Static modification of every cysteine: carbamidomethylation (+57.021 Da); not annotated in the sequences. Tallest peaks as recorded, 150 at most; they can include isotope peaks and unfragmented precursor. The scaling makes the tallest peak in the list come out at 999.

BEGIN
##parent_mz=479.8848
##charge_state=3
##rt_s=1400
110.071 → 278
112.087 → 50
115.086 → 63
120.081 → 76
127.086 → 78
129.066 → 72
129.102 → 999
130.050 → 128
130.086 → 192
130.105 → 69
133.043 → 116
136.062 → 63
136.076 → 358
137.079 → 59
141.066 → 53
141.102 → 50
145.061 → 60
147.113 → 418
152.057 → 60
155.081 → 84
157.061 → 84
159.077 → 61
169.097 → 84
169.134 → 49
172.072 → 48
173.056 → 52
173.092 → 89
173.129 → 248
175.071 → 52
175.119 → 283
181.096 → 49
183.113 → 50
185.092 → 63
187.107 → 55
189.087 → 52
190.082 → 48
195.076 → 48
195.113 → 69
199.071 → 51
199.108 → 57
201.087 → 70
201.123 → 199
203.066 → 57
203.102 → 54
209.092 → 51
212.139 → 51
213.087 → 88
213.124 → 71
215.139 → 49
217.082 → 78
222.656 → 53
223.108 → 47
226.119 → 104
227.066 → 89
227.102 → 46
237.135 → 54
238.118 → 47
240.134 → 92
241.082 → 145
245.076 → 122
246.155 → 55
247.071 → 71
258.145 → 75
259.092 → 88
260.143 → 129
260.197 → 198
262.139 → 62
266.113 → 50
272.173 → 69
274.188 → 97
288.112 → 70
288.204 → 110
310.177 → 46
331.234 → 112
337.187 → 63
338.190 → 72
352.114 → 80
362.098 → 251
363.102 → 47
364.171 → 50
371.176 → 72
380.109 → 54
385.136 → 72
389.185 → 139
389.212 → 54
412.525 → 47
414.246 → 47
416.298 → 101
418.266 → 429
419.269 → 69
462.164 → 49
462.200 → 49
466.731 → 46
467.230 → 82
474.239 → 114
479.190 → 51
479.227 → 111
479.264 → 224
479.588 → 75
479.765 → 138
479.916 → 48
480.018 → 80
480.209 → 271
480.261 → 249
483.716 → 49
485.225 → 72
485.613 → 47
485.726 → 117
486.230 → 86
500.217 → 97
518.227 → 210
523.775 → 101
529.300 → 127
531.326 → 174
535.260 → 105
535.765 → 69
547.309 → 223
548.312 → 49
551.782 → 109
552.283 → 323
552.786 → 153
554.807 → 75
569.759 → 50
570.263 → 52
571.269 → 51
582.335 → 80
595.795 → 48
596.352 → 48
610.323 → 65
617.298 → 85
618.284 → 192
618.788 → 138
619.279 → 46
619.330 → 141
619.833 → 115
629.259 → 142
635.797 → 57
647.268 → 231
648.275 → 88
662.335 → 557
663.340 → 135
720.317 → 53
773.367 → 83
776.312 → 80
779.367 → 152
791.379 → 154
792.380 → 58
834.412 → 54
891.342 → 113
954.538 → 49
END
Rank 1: KMEEEEDESALK
ID confidence: confident
Mods: none
Elemental formula: C58H96N14O26S
Calculated monoisotopic mass: 1436.6341 Da
Backbone bonds with an ion: 10 of 11
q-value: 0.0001
Organism: Mus musculus
Neutral mass: 1436.633 Da
Order not fixed by the main ion series: K1-M2
Peak identities: 147.113 -> y1 +K; 260.197 -> y2 +L; 331.234 -> y3 +A; 418.266 -> y4 +S; 547.309 -> y5 +E; 662.335 -> y6 +D; 791.379 -> y7 +E; 260.143 -> b2 +KM; 389.185 -> b3 +E; 518.227 -> b4 +E; 647.268 -> b5 +E; 776.312 -> b6 +E; 891.342 -> b7 +D; 129.102 -> y1-18; 130.086 -> y1-17; 201.123 -> y4-17^2; 529.300 -> y5-18; 773.367 -> y7-18; 371.176 -> b3-18; 500.217 -> b4-18; 629.259 -> b5-18; 619.279 -> a5; 130.105 -> y1-18 13C; 419.269 -> y4 13C; 548.312 -> y5 13C; 648.275 -> b5 13C; 663.340 -> y6 13C; 792.380 -> y7 13C

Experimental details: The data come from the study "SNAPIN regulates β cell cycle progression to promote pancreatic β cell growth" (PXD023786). Organism: Mus musculus. Sample conditions: strain: Min6; material: pancreatic beta cell line cells; treatment: anti-Flag pull-down; extract: Flag immunoprecipitation eluate. The digestion used trypsin. Instrument: Orbitrap Fusion Lumos, HCD.